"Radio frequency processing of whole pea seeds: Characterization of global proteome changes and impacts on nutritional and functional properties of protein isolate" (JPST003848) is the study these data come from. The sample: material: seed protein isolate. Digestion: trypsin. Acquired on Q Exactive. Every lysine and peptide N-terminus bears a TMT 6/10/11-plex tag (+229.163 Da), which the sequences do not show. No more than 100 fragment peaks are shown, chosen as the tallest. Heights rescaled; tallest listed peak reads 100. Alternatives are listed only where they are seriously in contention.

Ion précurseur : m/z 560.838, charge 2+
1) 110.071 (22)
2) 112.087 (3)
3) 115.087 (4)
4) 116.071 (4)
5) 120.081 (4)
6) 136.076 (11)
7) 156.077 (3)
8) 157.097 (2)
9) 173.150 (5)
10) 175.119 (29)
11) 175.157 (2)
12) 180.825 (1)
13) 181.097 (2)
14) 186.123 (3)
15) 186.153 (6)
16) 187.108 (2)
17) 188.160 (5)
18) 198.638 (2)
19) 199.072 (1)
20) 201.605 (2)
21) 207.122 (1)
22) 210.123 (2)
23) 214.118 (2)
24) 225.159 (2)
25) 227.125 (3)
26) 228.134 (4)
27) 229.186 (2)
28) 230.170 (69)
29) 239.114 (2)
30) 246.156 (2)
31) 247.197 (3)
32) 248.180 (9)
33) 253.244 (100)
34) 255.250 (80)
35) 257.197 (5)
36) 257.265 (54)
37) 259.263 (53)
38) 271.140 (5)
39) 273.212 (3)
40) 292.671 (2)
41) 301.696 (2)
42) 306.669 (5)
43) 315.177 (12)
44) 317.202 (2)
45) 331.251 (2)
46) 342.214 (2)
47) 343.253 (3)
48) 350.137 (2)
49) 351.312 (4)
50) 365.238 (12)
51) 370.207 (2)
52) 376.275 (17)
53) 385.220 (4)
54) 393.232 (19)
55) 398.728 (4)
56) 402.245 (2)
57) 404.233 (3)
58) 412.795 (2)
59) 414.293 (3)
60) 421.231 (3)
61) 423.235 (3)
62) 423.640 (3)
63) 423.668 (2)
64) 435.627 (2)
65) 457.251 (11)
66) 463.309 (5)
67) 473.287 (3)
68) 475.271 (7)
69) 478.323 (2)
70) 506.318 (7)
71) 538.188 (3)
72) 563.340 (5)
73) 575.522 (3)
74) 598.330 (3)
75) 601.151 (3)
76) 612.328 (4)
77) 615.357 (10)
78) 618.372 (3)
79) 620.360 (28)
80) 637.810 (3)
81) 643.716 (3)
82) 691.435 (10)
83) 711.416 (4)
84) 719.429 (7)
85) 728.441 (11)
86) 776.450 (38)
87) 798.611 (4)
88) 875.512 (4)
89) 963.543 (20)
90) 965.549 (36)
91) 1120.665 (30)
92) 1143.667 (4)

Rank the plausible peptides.
1) YLGGVGVAR: 0.99

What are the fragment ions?
  112.09 R-NH3 immonium
  136.08 Y immonium
  175.12 y1
  214.12 int GGV
  228.13 int LGG
  230.17 whole tag
  246.16 y2
  271.14 int GGVG
  365.24 a1
  385.22 y4-NH3
  393.23 b1
  402.25 y4
  478.32 a2
  506.32 b2
  563.34 b3
  598.33 y7-NH3
  615.36 y7
  620.36 b4
  691.44 a5
  711.42 y8-NH3
  719.43 b5
  728.44 y8
  776.45 b6
  875.51 b7
  1120.67 parent

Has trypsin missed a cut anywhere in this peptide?
No, none.

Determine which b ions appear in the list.
b1, b2, b3, b4, b5, b6 and b7.

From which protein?
Hypersensitive-induced response protein 4 (KIW84_013176, A0A9D5BJB3, Pisum sativum), residues 199 to 207 (other genes whose proteins hold it: 1).